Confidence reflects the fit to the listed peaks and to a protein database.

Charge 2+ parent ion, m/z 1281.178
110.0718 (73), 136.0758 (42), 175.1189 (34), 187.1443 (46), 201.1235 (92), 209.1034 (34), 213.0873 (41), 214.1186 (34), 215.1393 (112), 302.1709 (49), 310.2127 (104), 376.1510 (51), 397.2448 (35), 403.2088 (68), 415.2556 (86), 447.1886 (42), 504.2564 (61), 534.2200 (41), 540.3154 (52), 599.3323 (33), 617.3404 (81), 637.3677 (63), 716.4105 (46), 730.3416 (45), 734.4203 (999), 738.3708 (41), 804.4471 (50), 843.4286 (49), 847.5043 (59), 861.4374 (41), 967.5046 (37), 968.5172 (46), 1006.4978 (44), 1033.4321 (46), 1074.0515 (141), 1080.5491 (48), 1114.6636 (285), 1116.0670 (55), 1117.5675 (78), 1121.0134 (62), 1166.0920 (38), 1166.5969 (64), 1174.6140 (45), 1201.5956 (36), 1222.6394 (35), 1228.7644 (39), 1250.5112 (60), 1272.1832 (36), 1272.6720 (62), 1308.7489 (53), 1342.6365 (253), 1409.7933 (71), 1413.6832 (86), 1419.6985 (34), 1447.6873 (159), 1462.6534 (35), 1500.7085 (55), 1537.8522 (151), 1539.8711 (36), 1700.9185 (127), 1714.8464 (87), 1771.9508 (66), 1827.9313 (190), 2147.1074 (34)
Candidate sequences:
* LTISPDYAYGATGHPGIIPPHATLV [99%]
PTMs: none | Monoisotopic mass: 2560.3326 Da | Intensity explained: 76% | Bond coverage: 15 of 24 | Observed mass: 2560.341 Da | Order not shown by the fragments: L1-T2, P5-Y7, G10-A11, G13-H14, P15-I17, H21-T23
Fragment assignments: 110.07 immonium H, 136.08 immonium Y, 187.14 a2, 201.12 int. IS, 209.10 int. HA, 213.09 int. PD, 215.14 b2, 302.17 int. TIS, 310.21 b3-H2O, 376.15 int. PDY, 397.24 b4-H2O, 403.21 int. PPHA, 415.26 b4, 447.19 int. PDYA, 504.26 int. PPHAT, 540.32 y5, 617.34 int. PPHATL, 637.37 y6, 716.41 y7-H2O, 734.42 y7, 843.43 b8-H2O, 847.50 y8, 861.44 b8, 1006.50 b9-H2O, 1074.05 y21++, 1114.66 y11, 1117.57 y22++, 1166.09 b23++, 1166.60 b23++ iso1, 1222.64 b24++, 1272.67 precursor-NH3++, 1308.75 y13, 1409.79 y14, 1419.70 a14, 1447.69 b14, 1537.85 y16, 1700.92 y17, 1714.85 b17, 1771.95 y18, 1827.93 b18, 2147.11 y21

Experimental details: Species sampled: Homo sapiens. Experimental condition: material: saliva; clinical group: healthy; fraction: 3. How were the ions fragmented? By HCD.